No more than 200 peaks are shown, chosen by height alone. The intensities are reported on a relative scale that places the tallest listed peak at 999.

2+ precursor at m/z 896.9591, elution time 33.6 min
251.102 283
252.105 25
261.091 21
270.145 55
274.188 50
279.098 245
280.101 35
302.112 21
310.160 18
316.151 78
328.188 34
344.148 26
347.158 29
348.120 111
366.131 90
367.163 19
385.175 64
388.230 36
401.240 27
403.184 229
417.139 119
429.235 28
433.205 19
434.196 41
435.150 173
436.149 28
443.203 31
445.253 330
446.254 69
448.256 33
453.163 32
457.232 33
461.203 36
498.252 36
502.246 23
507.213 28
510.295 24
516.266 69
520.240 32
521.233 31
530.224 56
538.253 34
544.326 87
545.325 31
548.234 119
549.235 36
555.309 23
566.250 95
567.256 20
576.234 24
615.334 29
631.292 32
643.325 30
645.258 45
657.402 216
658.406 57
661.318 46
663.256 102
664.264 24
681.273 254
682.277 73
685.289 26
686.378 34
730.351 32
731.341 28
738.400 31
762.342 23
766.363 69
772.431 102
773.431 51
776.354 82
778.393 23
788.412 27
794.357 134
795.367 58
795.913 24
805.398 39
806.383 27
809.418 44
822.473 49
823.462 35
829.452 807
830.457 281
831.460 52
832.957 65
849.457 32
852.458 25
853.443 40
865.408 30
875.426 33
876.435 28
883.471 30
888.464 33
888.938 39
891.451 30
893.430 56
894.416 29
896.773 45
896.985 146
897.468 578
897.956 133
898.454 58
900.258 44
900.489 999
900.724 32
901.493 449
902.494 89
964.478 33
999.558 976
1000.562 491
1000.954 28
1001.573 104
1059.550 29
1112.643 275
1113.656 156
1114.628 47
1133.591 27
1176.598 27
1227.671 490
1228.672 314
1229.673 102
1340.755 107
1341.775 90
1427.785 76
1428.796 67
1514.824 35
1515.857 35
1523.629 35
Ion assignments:
y2 +VR	274.188
y3 +N	388.230
y4 +G	445.253
y5 +V	544.326
y6 +L	657.402
y7 +D	772.431
y8 +G	829.452
y9 +A	900.489
y10 +V	999.558
y11 +I	1112.643
y12 +D	1227.671
y13 +L	1340.755
y14 +S	1427.785
y15 +S	1514.824
b2 +DY	279.098
b3 +S	366.131
b4 +S	453.163
b5 +L	566.250
b6 +D	681.273
b7 +I	794.357
b8 +V	893.430
y9-NH3	883.471
b2-H2O	261.091
b3-H2O	348.120
b4-H2O	435.150
b5-H2O	548.234
b6-H2O	663.256
b7-H2O	776.354
b8-H2O	875.426
a2	251.102
a5	538.253
a7	766.363
internal-SLD	316.151
internal-DIV	328.188
internal-SSLD	403.184
internal-SLDI	429.235
a2 M+1	252.105
b2 M+1	280.101
y4 M+1	446.254
y5 M+1	545.325
b5-H2O M+1	549.235
b5 M+1	567.256
y6 M+1	658.406
b6-H2O M+1	664.264
b6 M+1	682.277
y7 M+1	773.431
b7 M+1	795.367
y8 M+1	830.457
y8 M+2	831.460
b8-H2O M+1	876.435
y9 M+1	901.493
y9 M+2	902.494
y10 M+1	1000.562
y10 M+2	1001.573
y12 M+1	1228.672
y12 M+2	1229.673
y14 M+1	1428.796
First choice: DYSSLDIVAGDLVGNVR [99%]
Modifications: none
Chemical formula: C77H125N21O28
Monoisotopic mass: 1791.9003 Da
Precursor error: +1.9 ppm
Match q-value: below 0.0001
Residues whose order the peaks leave open: D1-Y2, V16-R17

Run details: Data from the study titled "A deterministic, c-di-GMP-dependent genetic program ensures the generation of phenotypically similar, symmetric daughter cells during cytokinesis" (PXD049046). The sample was obtained from Myxococcus xanthus. The study asks how the diguanylate cyclase DmxA is recruited to the cell division site in Myxococcus xanthus and how its cytokinesis-timed c-di-GMP burst yields phenotypically similar daughter cells. Proximity labelling with miniTurbo-tagged baits (DmxA, FtsK) versus an sfGFP-miniTurbo control was used in cephalexin-treated cells to find divisome partners. Sample details: material: cells; treatment: biotin 100 µM and cephalexin 35 µg/ml; time: 4 h; medium: 1% CTT liquid medium; extract: streptavidin enrichment of biotinylated proteins, on-bead tryptic digest. Proteolysis was carried out with trypsin. Spectra were recorded on Orbitrap Exploris 480 using HCD fragmentation.